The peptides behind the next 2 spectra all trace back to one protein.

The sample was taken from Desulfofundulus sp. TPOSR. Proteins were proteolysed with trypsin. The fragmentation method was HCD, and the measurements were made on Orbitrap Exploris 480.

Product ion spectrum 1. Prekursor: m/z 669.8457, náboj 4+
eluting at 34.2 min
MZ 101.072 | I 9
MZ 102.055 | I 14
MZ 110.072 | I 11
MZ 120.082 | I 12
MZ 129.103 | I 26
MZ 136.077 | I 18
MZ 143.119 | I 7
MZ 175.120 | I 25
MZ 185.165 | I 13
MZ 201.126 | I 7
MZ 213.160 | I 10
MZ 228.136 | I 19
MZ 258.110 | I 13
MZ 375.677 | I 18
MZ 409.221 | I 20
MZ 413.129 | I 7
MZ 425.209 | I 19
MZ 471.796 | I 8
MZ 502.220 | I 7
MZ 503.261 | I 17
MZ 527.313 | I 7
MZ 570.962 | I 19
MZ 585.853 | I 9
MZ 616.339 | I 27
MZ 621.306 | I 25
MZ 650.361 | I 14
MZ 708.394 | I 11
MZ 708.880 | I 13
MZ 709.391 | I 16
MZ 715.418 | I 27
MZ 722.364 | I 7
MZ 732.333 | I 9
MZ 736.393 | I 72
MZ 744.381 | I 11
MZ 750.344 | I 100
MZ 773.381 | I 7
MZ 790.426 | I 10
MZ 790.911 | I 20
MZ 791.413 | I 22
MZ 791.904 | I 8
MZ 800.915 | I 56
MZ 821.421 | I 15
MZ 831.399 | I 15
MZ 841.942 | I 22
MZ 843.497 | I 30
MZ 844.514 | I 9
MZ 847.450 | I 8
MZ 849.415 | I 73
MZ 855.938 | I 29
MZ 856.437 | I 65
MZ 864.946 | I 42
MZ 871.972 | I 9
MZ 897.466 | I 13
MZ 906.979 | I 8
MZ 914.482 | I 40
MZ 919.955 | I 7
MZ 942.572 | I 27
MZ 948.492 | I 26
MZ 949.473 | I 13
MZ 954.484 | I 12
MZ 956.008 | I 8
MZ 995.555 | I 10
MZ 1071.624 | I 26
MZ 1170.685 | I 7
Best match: HVATPDEVVQEGDEVEVKVLNVDR, 0.99
Peak identities:
101.072: imm Q
102.055: imm E
110.072: imm H
175.120: y(1)
185.165: internal VL-CO
213.160: internal VL
228.136: internal VQ
258.110: internal QE
375.677: b(7)++
409.221: b(4)
425.209: b(8)++
471.796: y(8)++
503.261: y(4)
527.313: y(9)-H2O++
585.853: y(10)++
616.339: y(5)
621.306: b(6)
650.361: y(11)++
715.418: y(6)
732.333: b(7)-H2O
736.393: y(13)++
750.344: b(7)
791.904: y(14)-H2O++
800.915: y(14)++
821.421: a(8)
831.399: b(8)-H2O
843.497: y(7)
849.415: b(8)
855.938: y(15)-H2O++
856.437: y(15)-NH3++
864.946: y(15)++
914.482: y(16)++
942.572: y(8)
948.492: b(9)
1071.624: y(9)
1170.685: y(10)

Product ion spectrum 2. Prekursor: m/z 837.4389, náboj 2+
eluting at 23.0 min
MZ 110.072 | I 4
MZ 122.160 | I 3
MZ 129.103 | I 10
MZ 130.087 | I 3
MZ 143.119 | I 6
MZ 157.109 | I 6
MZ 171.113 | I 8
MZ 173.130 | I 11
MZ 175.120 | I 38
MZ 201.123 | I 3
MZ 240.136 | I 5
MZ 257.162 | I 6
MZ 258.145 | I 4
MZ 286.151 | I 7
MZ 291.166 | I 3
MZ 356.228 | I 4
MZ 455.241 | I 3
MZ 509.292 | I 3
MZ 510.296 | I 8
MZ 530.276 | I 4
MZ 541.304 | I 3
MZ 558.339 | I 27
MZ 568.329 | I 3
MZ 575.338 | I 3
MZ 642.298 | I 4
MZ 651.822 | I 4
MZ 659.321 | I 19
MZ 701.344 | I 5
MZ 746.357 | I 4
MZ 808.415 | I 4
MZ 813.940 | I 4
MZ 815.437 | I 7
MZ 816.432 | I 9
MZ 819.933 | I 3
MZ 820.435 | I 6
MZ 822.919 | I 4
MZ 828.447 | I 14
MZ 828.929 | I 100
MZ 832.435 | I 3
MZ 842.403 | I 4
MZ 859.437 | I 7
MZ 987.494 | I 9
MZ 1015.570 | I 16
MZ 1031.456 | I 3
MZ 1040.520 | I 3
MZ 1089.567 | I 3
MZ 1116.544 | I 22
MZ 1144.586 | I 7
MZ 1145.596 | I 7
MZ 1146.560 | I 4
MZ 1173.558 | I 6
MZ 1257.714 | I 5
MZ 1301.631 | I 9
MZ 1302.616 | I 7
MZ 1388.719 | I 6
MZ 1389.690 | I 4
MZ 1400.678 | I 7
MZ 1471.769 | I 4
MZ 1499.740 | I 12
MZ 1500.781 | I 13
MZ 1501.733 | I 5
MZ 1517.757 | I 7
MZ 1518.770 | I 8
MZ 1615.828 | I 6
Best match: REMLESLQEGQVVR, 0.99
Peak identities:
157.109: y(1)-H2O
173.130: internal SL-CO
175.120: y(1)
201.123: internal SL
257.162: y(2)-NH3
286.151: b(2)
356.228: y(3)-NH3
530.276: b(4)
541.304: y(5)-NH3
558.339: y(5)
642.298: b(5)-NH3
659.321: b(5)
746.357: b(6)
815.437: y(7)
828.929: parent-NH3++
842.403: b(7)-NH3
859.437: b(7)
987.494: b(8)
1015.570: y(9)
1116.544: b(9)
1144.586: y(10)
1145.596: y(10) M+1
1173.558: b(10)
1301.631: b(11)
1388.719: y(12)
1400.678: b(12)
1471.769: a(13)
1499.740: b(13)
1517.757: y(13)
1518.770: y(13) M+1

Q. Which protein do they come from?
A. 4-hydroxy-3-methylbut-2-enyl diphosphate reductase (ispH, A0A1M6HHQ0, Desulfofundulus thermosubterraneus).

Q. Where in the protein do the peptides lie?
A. REMLESLQEGQVVR (509-522), HVATPDEVVQEGDEVEVKVLNVDR (639-662).

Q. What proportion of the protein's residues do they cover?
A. 38 of 709 residues (5%).